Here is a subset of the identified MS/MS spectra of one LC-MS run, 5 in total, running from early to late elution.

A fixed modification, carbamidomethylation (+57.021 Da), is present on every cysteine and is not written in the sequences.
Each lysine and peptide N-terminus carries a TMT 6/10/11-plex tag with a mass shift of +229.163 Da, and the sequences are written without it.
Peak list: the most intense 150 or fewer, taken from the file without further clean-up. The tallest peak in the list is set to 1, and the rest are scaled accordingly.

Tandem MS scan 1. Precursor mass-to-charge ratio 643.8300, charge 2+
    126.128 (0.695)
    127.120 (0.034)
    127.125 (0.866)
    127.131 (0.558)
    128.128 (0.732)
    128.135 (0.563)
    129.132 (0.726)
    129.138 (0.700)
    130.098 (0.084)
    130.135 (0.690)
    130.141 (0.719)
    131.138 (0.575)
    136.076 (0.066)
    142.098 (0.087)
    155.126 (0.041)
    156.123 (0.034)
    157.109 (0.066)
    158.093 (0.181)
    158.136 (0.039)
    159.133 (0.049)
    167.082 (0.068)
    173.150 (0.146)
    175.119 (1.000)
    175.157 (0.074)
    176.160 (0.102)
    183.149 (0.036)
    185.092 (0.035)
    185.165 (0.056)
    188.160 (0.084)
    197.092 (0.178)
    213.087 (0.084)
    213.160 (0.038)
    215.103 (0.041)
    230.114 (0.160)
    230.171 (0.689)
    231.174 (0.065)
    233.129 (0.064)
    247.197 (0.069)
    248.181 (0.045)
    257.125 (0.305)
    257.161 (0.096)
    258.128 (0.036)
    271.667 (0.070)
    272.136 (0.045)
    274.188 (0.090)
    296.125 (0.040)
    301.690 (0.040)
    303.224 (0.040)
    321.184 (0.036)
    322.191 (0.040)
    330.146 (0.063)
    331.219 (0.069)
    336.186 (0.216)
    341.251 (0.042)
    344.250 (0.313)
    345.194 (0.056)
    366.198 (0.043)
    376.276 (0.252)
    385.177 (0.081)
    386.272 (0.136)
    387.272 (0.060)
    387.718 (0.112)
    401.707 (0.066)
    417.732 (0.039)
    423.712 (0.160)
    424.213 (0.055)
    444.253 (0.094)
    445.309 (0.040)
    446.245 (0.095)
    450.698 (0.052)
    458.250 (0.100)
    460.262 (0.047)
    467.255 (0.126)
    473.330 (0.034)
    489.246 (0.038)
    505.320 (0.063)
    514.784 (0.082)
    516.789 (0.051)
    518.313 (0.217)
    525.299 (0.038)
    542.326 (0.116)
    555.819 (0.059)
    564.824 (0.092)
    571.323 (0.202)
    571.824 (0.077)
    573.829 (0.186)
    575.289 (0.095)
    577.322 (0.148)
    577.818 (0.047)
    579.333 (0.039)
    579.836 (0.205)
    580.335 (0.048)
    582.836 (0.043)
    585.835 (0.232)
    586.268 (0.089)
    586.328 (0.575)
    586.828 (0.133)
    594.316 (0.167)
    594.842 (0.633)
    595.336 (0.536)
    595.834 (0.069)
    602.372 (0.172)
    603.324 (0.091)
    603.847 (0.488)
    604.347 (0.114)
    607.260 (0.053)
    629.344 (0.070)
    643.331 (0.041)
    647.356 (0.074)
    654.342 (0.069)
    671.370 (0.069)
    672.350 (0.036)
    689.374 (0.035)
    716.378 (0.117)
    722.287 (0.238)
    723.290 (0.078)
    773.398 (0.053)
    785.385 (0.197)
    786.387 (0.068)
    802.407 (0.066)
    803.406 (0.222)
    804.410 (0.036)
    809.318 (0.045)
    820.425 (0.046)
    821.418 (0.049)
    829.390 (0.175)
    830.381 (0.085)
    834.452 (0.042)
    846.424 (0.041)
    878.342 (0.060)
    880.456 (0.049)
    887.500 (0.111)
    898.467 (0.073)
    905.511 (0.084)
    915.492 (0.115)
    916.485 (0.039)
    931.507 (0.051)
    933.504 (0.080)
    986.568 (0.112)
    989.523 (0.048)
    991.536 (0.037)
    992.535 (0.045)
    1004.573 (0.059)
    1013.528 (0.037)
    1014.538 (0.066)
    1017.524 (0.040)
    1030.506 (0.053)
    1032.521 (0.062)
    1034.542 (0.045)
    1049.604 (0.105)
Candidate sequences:
1. RSS(+79.97)EMLVR [90%]
2. RS(+79.97)SEMLVR [10%]
Localization is not certain.
Molecular formula: C47[13C]4H93N15[15N]O18PS
Peaks accounted for, taking the likeliest candidate: {"126.128": "reporter", "127.120": "reporter", "127.125": "reporter", "127.131": "reporter", "128.128": "reporter", "128.135": "reporter", "129.132": "reporter", "129.138": "reporter", "130.135": "reporter", "130.141": "reporter", "131.138": "reporter", "157.109": "y1-H2O", "158.093": "y1-NH3", "175.119": "y1", "230.171": "intact tag", "231.174": "intact tag M+1", "257.161": "y2-NH3", "274.188": "y2", "336.186": "b4-H3PO4++", "385.177": "b4++", "386.272": "b1", "387.272": "b1 M+1", "401.707": "b5-H3PO4++", "445.309": "a2", "450.698": "b5++", "458.250": "b6-H3PO4++", "518.313": "y4", "542.326": "b3-H3PO4", "594.842": "precursor-H3PO4++", "629.344": "y5-H2O", "647.356": "y5", "671.370": "b4-H3PO4", "716.378": "y6-H3PO4", "802.407": "b5-H3PO4", "803.406": "y7-H3PO4", "804.410": "y7-H3PO4 M+1", "915.492": "b6-H3PO4"}

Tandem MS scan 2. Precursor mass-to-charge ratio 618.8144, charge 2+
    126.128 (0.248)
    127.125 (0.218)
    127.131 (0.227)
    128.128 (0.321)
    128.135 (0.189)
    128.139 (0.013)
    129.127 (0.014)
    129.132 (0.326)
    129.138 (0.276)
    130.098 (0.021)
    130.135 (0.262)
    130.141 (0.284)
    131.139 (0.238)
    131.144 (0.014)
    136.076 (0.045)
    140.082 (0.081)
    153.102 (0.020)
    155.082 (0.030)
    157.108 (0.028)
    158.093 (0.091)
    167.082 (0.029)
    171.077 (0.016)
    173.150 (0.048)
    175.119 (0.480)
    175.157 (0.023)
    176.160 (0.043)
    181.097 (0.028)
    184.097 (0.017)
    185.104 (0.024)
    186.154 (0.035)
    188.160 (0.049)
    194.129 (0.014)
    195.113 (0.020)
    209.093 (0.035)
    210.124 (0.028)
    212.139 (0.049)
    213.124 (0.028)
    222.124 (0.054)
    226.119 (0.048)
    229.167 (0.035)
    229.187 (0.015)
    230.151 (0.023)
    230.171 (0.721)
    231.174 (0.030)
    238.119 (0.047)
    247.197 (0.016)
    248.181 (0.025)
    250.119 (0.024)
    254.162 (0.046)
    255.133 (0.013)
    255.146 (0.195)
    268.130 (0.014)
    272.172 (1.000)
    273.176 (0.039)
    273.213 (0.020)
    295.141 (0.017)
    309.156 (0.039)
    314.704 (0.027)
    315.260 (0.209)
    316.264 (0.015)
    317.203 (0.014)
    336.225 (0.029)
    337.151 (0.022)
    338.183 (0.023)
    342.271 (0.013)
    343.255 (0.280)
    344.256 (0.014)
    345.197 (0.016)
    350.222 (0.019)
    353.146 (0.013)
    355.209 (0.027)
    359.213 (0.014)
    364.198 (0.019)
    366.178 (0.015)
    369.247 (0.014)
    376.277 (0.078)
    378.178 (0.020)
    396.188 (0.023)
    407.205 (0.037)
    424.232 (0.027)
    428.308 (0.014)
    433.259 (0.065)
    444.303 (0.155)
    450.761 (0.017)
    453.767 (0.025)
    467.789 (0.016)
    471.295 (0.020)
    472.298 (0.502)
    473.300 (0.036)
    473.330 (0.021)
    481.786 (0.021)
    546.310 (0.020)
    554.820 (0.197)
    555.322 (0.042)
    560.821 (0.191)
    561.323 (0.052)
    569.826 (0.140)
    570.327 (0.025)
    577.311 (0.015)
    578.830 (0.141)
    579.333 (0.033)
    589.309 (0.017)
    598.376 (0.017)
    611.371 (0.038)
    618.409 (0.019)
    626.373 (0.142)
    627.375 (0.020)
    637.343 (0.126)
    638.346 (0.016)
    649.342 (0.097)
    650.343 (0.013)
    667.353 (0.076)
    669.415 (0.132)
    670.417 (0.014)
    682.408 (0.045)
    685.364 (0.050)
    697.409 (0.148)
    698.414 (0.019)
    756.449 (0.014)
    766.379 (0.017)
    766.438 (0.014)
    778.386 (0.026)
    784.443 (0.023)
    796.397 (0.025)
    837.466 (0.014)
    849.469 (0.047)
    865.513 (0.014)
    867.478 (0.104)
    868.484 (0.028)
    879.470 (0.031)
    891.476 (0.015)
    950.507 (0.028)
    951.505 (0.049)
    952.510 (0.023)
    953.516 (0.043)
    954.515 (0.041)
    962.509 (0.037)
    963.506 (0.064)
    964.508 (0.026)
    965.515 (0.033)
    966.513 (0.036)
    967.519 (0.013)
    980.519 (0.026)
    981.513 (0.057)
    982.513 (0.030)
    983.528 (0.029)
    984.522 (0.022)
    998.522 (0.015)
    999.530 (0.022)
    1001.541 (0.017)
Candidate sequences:
1. IEPGAST(+79.97)PR [99%]
Molecular formula: C47[13C]4H87N13[15N]O19P
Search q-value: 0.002
Peaks accounted for: {"126.128": "reporter", "127.125": "reporter", "127.131": "reporter", "128.128": "reporter", "128.135": "reporter", "128.139": "reporter", "129.127": "reporter", "129.132": "reporter", "129.138": "reporter", "130.135": "reporter", "130.141": "reporter", "131.139": "reporter", "131.144": "reporter", "155.082": "internal PG", "157.108": "y1-H2O", "158.093": "y1-NH3", "175.119": "y1", "226.119": "internal PGA", "230.171": "intact tag", "231.174": "intact tag M+1", "254.162": "y2-H2O", "255.146": "y2-NH3", "272.172": "y2", "273.176": "y2 M+1", "315.260": "a1", "316.264": "a1 M+1", "343.255": "b1", "344.256": "b1 M+1", "355.209": "y3-H3PO4", "444.303": "a2", "472.298": "b2", "473.300": "b2 M+1", "569.826": "precursor-H3PO4++", "570.327": "precursor-H3PO4++ M+1", "598.376": "a4", "626.373": "b4", "627.375": "b4 M+1", "667.353": "y7-H3PO4", "669.415": "a5", "670.417": "a5 M+1", "697.409": "b5", "698.414": "b5 M+1", "756.449": "a6", "766.438": "b6-H2O", "784.443": "b6", "796.397": "y8-H3PO4", "867.478": "b7-H3PO4", "868.484": "b7-H3PO4 M+1"}

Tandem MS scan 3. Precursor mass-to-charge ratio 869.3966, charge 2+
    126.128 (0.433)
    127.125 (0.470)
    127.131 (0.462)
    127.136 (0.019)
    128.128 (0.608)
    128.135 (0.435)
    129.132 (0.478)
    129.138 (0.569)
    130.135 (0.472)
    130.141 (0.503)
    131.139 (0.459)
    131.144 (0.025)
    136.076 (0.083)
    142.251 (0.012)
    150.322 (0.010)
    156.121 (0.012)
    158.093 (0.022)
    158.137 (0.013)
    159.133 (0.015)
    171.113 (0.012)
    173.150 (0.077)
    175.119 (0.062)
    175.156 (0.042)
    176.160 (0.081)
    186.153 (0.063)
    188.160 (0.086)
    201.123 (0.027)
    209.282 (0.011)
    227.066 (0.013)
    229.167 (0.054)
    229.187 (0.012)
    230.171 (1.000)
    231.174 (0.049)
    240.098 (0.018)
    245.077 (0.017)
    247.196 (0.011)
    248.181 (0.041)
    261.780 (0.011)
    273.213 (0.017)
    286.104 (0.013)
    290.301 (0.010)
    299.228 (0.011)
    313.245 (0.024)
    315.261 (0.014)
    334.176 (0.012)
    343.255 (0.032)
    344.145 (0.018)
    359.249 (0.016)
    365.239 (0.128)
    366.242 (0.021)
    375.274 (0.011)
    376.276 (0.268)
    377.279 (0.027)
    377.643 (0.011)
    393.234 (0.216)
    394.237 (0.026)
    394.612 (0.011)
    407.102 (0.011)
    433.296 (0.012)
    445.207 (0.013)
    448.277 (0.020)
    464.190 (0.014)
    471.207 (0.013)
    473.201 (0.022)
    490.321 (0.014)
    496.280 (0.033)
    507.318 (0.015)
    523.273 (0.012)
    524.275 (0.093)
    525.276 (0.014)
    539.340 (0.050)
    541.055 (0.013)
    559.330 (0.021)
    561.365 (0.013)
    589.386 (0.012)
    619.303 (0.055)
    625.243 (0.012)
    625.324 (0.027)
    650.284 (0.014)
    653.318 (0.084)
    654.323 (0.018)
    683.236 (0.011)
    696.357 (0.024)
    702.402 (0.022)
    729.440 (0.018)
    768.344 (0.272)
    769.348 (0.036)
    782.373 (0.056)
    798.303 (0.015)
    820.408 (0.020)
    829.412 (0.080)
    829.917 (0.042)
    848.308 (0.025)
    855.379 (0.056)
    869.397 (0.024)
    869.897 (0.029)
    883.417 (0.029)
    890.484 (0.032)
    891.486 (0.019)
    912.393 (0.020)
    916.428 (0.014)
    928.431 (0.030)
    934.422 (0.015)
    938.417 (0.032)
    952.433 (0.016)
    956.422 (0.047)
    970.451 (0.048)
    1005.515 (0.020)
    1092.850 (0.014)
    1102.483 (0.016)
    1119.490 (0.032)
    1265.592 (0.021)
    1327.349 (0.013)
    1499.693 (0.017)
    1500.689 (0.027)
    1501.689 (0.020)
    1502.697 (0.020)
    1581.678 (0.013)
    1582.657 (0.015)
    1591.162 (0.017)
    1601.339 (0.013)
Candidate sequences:
1. YMEDSTYY(+79.97)K [85%]
2. YMEDSTY(+79.97)YK [10%]
Localization is not certain.
Molecular formula: C70[13C]8H115N12[15N]2O26PS
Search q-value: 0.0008
Peaks accounted for, taking the likeliest candidate: {"126.128": "reporter", "127.125": "reporter", "127.131": "reporter", "127.136": "reporter", "128.128": "reporter", "128.135": "reporter", "129.132": "reporter", "129.138": "reporter", "130.135": "reporter", "130.141": "reporter", "131.139": "reporter", "131.144": "reporter", "136.076": "immonium Y", "230.171": "intact tag", "231.174": "intact tag M+1", "359.249": "y1-NH3", "365.239": "a1", "366.242": "a1 M+1", "376.276": "y1", "377.279": "y1 M+1", "393.234": "b1", "394.237": "b1 M+1", "496.280": "a2", "524.275": "b2", "525.276": "b2 M+1", "619.303": "y2", "625.324": "a3", "653.318": "b3", "654.323": "b3 M+1", "768.344": "b4", "769.348": "b4 M+1", "782.373": "y3", "820.408": "precursor-H3PO4++", "855.379": "b5", "869.397": "precursor++", "869.897": "precursor++ M+1", "883.417": "y4", "928.431": "a6", "938.417": "b6-H2O", "952.433": "y5-H2O", "956.422": "b6", "970.451": "y5", "1119.490": "b7"}

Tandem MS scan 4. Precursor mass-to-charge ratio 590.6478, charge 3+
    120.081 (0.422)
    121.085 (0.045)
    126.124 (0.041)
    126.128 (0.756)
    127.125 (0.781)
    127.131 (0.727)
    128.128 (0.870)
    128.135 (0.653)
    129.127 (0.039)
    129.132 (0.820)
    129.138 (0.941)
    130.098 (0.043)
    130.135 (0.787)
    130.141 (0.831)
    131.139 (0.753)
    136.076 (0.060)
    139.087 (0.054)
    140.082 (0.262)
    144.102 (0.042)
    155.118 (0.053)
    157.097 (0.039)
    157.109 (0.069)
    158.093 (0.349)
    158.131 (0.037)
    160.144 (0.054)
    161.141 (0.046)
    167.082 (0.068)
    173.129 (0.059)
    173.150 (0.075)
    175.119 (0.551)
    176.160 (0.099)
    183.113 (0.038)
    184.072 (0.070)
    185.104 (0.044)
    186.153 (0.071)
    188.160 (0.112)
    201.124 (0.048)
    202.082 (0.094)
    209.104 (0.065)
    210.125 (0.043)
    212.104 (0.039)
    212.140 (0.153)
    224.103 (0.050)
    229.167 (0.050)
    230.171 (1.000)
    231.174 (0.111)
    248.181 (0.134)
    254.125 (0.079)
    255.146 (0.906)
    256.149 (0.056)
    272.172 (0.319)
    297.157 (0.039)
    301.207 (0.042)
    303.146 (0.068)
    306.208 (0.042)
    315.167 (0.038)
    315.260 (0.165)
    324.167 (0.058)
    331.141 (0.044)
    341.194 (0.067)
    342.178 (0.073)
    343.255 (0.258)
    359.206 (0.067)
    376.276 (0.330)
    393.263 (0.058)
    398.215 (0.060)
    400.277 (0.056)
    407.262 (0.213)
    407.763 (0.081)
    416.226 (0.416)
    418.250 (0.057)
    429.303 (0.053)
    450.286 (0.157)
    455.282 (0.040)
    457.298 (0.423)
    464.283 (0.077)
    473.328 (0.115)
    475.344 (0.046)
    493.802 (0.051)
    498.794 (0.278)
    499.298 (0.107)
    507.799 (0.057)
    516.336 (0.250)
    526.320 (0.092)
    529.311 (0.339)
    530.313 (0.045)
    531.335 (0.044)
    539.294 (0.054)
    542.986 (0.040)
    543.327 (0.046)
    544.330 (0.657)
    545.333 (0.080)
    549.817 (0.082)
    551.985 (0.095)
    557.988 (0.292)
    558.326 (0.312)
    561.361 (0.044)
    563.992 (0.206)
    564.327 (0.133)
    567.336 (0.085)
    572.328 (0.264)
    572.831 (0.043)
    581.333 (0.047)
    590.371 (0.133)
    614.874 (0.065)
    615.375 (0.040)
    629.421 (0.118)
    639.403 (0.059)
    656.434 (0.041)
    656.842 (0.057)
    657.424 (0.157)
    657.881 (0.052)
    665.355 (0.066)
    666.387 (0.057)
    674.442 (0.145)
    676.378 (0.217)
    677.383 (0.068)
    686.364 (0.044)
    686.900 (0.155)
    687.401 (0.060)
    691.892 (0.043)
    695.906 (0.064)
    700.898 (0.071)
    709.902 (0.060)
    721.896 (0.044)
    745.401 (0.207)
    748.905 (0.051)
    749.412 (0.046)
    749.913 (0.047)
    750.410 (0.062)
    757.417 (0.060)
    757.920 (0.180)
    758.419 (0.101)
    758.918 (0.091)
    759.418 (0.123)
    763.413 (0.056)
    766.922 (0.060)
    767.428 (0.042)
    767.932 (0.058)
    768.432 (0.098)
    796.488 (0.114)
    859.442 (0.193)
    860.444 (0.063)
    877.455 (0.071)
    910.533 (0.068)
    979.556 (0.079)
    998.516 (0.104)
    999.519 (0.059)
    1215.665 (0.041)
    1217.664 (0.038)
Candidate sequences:
1. LNSIRNS(+79.97)FLGSPR [99%]
Molecular formula: C71[13C]4H126N22[15N]O24P
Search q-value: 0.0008
Peaks accounted for: {"120.081": "immonium F", "121.085": "immonium F M+1", "126.124": "reporter", "126.128": "reporter", "127.125": "reporter", "127.131": "reporter", "128.128": "reporter", "128.135": "reporter", "129.127": "reporter", "129.132": "reporter", "129.138": "reporter", "130.135": "reporter", "130.141": "reporter", "131.139": "reporter", "157.109": "y1-H2O", "158.093": "y1-NH3", "173.129": "internal SI-CO", "175.119": "y1", "183.113": "internal SI-H2O", "184.072": "internal NS-H2O", "201.124": "internal SI", "202.082": "internal NS", "230.171": "intact tag", "231.174": "intact tag M+1", "255.146": "y2-NH3", "256.149": "y2-NH3 M+1", "272.172": "y2", "297.157": "internal NSI-H2O", "315.167": "internal NSI", "315.260": "a1", "341.194": "y3-H2O", "342.178": "y3-NH3", "343.255": "b1", "359.206": "y3", "398.215": "y4-H2O", "407.262": "b5++", "407.763": "b5++ M+1", "416.226": "y4", "429.303": "a2", "455.282": "b6-H2O++", "457.298": "b2", "464.283": "b6++", "498.794": "b7-H3PO4++", "499.298": "b7-H3PO4++ M+1", "516.336": "a3", "526.320": "b3-H2O", "529.311": "y5", "530.313": "y5 M+1", "544.330": "b3", "545.333": "b3 M+1", "557.988": "precursor-H3PO4+++", "558.326": "precursor-H3PO4+++ M+1", "572.328": "b8-H3PO4++", "572.831": "b8-H3PO4++ M+1", "639.403": "b4-H2O", "665.355": "y12-H3PO4++", "676.378": "y6", "677.383": "y6 M+1", "700.898": "b11-H3PO4++", "745.401": "y7-H3PO4", "796.488": "b5-NH3", "859.442": "y8-H3PO4", "860.444": "y8-H3PO4 M+1", "910.533": "b6-NH3", "1215.665": "y11-H3PO4"}

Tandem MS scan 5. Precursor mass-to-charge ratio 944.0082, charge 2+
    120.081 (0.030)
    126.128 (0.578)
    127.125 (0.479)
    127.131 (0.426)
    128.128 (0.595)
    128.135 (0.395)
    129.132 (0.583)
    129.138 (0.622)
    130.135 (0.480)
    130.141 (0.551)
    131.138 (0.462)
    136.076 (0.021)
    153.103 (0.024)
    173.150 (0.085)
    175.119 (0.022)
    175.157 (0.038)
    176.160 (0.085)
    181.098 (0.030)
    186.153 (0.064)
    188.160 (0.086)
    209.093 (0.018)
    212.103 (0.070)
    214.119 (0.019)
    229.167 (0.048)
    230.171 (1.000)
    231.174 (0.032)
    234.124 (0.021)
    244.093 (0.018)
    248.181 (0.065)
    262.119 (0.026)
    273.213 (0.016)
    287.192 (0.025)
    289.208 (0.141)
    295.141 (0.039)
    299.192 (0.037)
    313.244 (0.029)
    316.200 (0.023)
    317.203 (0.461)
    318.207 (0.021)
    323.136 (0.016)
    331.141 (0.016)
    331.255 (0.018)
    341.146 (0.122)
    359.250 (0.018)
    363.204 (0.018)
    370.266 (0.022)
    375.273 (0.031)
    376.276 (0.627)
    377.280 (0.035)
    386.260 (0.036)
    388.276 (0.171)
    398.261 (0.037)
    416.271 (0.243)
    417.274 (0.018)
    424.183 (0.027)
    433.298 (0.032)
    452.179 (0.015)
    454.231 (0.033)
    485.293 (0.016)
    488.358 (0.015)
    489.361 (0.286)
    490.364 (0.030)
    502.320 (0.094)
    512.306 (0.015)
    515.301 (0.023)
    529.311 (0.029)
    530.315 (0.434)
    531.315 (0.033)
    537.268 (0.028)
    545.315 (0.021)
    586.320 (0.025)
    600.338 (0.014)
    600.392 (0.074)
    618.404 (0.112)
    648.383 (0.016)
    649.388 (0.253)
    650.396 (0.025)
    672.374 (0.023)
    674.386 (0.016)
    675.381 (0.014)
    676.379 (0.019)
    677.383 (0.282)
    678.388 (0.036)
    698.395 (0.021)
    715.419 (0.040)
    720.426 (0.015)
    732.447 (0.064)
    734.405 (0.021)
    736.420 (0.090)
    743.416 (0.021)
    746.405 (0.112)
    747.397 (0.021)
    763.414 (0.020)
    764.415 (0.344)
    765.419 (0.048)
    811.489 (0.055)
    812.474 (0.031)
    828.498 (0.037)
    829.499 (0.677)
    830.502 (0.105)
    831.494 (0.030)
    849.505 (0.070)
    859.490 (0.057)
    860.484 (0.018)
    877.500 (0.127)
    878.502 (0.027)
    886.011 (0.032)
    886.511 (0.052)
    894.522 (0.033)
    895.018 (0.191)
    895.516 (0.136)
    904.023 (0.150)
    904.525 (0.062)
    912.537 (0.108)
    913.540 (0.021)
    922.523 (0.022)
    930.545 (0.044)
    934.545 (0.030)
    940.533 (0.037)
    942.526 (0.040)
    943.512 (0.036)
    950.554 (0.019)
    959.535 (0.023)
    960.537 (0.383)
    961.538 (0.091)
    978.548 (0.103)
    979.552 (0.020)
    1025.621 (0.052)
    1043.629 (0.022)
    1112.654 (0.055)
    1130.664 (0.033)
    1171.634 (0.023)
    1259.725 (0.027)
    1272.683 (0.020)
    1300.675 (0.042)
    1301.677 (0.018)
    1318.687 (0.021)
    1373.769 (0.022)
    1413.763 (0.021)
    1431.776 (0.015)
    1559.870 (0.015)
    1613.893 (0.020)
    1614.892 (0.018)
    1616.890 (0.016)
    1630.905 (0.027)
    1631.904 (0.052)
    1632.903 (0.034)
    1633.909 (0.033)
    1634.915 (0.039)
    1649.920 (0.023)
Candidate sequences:
1. SVNFSLT(+79.97)PNEIK [99%]
Molecular formula: C76[13C]8H138N17[15N]2O27P
Peaks accounted for: {"120.081": "immonium F", "126.128": "reporter", "127.125": "reporter", "127.131": "reporter", "128.128": "reporter", "128.135": "reporter", "129.132": "reporter", "129.138": "reporter", "130.135": "reporter", "130.141": "reporter", "131.138": "reporter", "212.103": "internal PN", "214.119": "internal VN", "230.171": "intact tag", "231.174": "intact tag M+1", "234.124": "internal NF-CO", "244.093": "internal NE", "262.119": "internal NF", "289.208": "a1", "317.203": "b1", "318.207": "b1 M+1", "323.136": "internal PNE-H2O", "341.146": "internal PNE", "359.250": "y1-NH3", "376.276": "y1", "377.280": "y1 M+1", "388.276": "a2", "398.261": "b2-H2O", "416.271": "b2", "417.274": "b2 M+1", "454.231": "internal PNEI", "489.361": "y2", "490.364": "y2 M+1", "502.320": "a3", "512.306": "b3-H2O", "530.315": "b3", "531.315": "b3 M+1", "600.392": "y3-H2O", "618.404": "y3", "649.388": "a4", "650.396": "a4 M+1", "677.383": "b4", "678.388": "b4 M+1", "715.419": "y4-NH3", "732.447": "y4", "736.420": "a5", "746.405": "b5-H2O", "764.415": "b5", "765.419": "b5 M+1", "811.489": "y5-H2O", "812.474": "y5-NH3", "829.499": "y5", "830.502": "y5 M+1", "849.505": "a6", "859.490": "b6-H2O", "877.500": "b6", "878.502": "b6 M+1", "895.018": "precursor-H3PO4++", "895.516": "precursor-H3PO4++ M+1", "912.537": "y6-H3PO4", "913.540": "y6-H3PO4 M+1", "960.537": "b7-H3PO4", "961.538": "b7-H3PO4 M+1", "1025.621": "y7-H3PO4", "1112.654": "y8-H3PO4", "1171.634": "b9-H3PO4", "1259.725": "y9-H3PO4", "1300.675": "b10-H3PO4", "1301.677": "b10-H3PO4 M+1", "1373.769": "y10-H3PO4", "1413.763": "b11-H3PO4"}

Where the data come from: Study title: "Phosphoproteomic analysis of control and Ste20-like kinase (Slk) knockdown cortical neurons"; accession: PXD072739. The biological source of the sample is Mus musculus. The study asks which phosphorylation sites in mouse cortical neurons depend on the kinase SLK. Cultured neurons were transduced with control or shRNA against Slk lentivirus (5 replicates each), TMT10plex-labelled, combined, phospho-enriched and fractionated, so each run holds all conditions mixed. Conditions of this sample: material: cultured cortical neurons; time: 14-15 days in vitro; medium: Basal Medium Eagle with B-27, FBS, glucose, L-glutamine; extract: phosphopeptide enrichment; mixed conditions: control vector (channels 126-128C) and Slk knockdown shRNA (channels 129N-131). Digested with trypsin. Fragment spectra were generated by HCD and measured on Q Exactive.